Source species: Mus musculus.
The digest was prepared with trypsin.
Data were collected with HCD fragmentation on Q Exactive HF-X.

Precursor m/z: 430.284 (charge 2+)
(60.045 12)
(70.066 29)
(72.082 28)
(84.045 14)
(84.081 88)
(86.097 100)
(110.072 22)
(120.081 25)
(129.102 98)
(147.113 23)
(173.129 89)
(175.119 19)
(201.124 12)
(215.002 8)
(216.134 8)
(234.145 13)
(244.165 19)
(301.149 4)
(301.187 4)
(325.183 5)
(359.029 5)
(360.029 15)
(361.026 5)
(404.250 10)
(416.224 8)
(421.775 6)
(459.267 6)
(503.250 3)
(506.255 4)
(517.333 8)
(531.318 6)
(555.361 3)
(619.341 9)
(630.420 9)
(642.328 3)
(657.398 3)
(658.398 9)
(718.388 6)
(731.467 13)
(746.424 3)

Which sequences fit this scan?
KTLLGLSK
How sure: 99%

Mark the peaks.
86.10 is immonium L/I, 129.10 is y1-H2O, 84.08 is immonium K-NH3, 147.11 is y1, 234.15 is y2, 731.47 is y7, 60.05 is immonium S, 404.25 is y4, 630.42 is y6, 517.33 is y5, 216.13 is y2-H2O, 421.78 is precursor-NH3 2+